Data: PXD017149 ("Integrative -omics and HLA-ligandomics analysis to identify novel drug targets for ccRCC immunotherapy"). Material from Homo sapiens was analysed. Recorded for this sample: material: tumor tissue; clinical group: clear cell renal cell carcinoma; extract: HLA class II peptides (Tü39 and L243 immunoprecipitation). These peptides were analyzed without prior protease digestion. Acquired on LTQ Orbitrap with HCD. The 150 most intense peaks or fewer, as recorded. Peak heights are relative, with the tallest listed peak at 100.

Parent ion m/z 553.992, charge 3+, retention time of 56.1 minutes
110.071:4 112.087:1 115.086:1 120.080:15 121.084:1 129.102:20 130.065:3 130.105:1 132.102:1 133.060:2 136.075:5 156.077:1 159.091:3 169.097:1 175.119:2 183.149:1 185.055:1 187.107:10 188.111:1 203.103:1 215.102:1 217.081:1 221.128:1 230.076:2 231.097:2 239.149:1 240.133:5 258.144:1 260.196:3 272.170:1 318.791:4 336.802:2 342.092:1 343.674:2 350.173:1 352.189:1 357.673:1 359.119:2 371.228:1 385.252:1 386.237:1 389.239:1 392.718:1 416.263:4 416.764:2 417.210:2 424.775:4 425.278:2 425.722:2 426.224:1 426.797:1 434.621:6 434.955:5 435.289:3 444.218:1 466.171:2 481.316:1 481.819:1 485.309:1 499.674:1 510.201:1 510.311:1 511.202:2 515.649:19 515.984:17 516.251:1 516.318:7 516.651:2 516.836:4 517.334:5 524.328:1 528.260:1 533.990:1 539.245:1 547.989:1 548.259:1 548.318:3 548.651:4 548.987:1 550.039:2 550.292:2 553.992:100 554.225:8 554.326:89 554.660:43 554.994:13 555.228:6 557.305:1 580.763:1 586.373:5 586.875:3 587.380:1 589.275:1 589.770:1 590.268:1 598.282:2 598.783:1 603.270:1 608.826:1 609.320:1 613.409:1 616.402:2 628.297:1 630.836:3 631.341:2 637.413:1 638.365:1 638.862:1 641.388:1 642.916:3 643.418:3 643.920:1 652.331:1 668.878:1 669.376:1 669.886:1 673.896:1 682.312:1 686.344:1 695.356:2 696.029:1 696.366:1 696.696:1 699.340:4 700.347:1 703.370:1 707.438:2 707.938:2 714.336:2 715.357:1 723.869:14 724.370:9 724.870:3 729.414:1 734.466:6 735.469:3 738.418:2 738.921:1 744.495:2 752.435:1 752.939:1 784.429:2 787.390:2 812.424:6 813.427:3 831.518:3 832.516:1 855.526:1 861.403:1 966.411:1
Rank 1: DNELRALPPLRLPR (99%)
Mods: none; Share of listed intensity explained: 65%; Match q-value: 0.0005; Source protein: Vasorin (VASN, Q6EMK4); Protein's organism: Homo sapiens; Residues whose order the peaks leave open: L4-R5, P8-R11
Peak identities: immonium R-17 112.087, y1 175.119, b2 230.076, y2 272.170, b3-17 342.092, b6^2 350.173, b3 359.119, y3 385.252, y7-17^2 416.263, y7-17^2 M+1 416.764, y7^2 424.775, y7^2 M+1 425.278, y11^3 434.621, y11^3 M+1 434.955, y11^3 M+2 435.289, y8^2 481.316, y8^2 M+1 481.819, y13^3 515.649, y13^3 M+1 515.984, y13^3 M+2 516.318, y13^3 M+3 516.651, y9^2 516.836, y9^2 M+1 517.334, y4-17 524.328, precursor-18^3 547.989, precursor-17^3 548.318, precursor-17^3 M+1 548.651, precursor-17^3 M+2 548.987, precursor^3 553.992, precursor^3 M+1 554.326, precursor^3 M+2 554.660, precursor^3 M+3 554.994, y10-17^2 586.373, y10-17^2 M+1 586.875, y10-17^2 M+2 587.380, b5 628.297, y5-17 637.413, b11^2 638.365, b11^2 M+1 638.862, y11-17^2 642.916, y11-17^2 M+1 643.418, y11-17^2 M+2 643.920, b6-17 682.312, b6 699.340, b6 M+1 700.347, y12-17^2 707.438, y12-17^2 M+1 707.938, y6-17 734.466, y6-17 M+1 735.469, a7 784.429, b7 812.424, b7 M+1 813.427, y7-17 831.518, y7-17 M+1 832.516
Probable co-eluting peptide: DVGEFRAVTELGRPD (3+), giving b2 215.102, y2 231.097, y4 444.218, y5 557.305, y6 686.344, y7 787.390